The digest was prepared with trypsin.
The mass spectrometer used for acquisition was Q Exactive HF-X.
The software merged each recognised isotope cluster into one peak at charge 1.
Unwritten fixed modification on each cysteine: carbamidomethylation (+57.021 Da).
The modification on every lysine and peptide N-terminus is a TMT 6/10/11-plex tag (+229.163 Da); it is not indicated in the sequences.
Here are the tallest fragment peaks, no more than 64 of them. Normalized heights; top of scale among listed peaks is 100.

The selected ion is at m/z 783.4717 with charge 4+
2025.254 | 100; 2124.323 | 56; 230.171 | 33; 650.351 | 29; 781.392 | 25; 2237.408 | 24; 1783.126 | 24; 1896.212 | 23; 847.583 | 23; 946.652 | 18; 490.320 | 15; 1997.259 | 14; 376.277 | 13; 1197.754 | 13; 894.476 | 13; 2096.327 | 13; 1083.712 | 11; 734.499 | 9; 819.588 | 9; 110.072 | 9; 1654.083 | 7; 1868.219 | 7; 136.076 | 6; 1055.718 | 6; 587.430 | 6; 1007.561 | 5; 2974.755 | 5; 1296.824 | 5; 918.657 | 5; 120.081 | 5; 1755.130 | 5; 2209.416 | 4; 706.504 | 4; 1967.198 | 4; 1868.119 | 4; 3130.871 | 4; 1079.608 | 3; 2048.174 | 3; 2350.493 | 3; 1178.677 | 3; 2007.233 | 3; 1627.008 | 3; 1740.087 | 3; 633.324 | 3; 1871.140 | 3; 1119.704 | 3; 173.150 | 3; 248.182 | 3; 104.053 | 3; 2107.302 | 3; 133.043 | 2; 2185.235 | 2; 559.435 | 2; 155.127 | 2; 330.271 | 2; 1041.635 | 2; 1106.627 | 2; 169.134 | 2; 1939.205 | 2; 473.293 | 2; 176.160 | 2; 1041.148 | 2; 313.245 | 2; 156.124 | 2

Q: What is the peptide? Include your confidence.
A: KFLVHNVKELEVLLMCNK (99%)

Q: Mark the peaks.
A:
m/z 2025.254: b11
m/z 2124.323: b12
m/z 230.171: intact tag
m/z 650.351: y3
m/z 781.392: y4
m/z 2237.408: b13
m/z 1783.126: b9
m/z 1896.212: b10
m/z 847.583: b3
m/z 946.652: b4
m/z 490.320: y2
m/z 1997.259: a11
m/z 376.277: y1
m/z 1197.754: b6
m/z 894.476: y5
m/z 2096.327: a12
m/z 1083.712: b5
m/z 734.499: b2
m/z 819.588: a3
m/z 110.072: H immonium
m/z 1654.083: b8
m/z 1868.219: a10
m/z 1055.718: a5
m/z 587.430: b1
m/z 1007.561: y6
m/z 1296.824: b7
m/z 918.657: a4
m/z 120.081: F immonium
m/z 1755.130: a9
m/z 2209.416: a13
m/z 706.504: a2
m/z 3130.871: p
m/z 2048.174: y13
m/z 2350.493: b14
m/z 2007.233: b11-H2O
m/z 633.324: y3-NH3
m/z 104.053: M immonium
m/z 2107.302: b12-NH3
m/z 133.043: C(cam) immonium
m/z 2185.235: y14
m/z 559.435: a1
m/z 1106.627: y7
m/z 473.293: y2-NH3

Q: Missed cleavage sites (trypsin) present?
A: Missed cleavages: 2; C-terminal to K1 and K8.

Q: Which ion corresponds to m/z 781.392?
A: m/z 781.392: y4, the last 4 residues (MCNK), charge 1+.

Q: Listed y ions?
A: y1, y2, y3, y4, y5, y6, y7, y13 and y14.